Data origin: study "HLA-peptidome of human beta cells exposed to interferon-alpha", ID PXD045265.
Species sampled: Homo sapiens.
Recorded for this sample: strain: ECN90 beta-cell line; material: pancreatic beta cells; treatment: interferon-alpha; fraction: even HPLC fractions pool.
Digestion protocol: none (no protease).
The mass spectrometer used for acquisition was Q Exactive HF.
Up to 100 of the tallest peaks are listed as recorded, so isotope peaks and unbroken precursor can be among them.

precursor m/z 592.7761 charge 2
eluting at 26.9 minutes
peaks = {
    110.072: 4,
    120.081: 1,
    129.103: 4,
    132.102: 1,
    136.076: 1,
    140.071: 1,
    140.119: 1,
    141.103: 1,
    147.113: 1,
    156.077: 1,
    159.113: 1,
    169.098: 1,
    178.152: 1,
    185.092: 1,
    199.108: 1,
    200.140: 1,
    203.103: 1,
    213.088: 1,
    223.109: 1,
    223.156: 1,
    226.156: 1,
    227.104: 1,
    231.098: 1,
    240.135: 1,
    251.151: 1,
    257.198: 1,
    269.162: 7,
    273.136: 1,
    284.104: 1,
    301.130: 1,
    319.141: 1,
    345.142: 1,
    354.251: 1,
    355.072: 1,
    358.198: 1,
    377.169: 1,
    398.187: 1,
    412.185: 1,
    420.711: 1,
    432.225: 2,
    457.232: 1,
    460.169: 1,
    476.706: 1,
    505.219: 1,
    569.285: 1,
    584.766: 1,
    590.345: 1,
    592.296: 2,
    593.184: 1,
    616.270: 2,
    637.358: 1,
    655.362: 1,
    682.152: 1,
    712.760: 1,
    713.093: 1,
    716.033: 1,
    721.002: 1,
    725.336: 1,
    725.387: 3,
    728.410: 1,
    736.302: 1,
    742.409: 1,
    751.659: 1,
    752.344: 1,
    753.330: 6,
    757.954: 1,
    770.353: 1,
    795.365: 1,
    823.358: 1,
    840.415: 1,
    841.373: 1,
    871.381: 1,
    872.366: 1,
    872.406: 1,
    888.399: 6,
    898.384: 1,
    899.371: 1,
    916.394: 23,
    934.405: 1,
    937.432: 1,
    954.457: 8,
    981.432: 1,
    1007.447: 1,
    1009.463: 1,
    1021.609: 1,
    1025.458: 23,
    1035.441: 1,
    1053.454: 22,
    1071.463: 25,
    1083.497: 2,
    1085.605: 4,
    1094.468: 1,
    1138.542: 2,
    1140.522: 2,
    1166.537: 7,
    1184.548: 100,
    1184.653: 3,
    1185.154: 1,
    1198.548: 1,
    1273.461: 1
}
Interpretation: TENDRHYHI (confidence 0.99)
Molecular formula: C50H73N17O17 | Calculated monoisotopic mass: 1183.5370 Da | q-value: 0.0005 | Protein match: Inactive ubiquitin thioesterase OTULINL (OTULINL, Q9NUU6)
Ions assigned: 132.10: y1, 269.16: y2, 432.23: y3, 569.29: y4, 725.39: y5, 840.42: y6, 420.71: y6^2, 954.46: y7, 1083.50: y8, 231.10: b2, 345.14: b3, 460.17: b4, 616.27: b5, 753.33: b6, 377.17: b6^2, 916.39: b7, 1053.45: b8, 251.15: y2-18, 937.43: y7-17, 213.09: b2-18, 736.30: b6-17, 898.38: b7-18, 899.37: b7-17, 1035.44: b8-18, 203.10: a2, 725.34: a6, 888.40: a7, 1025.46: a8, 1184.55: prec, 457.23: int RHY, 110.07: Imm-H, 136.08: Imm-Y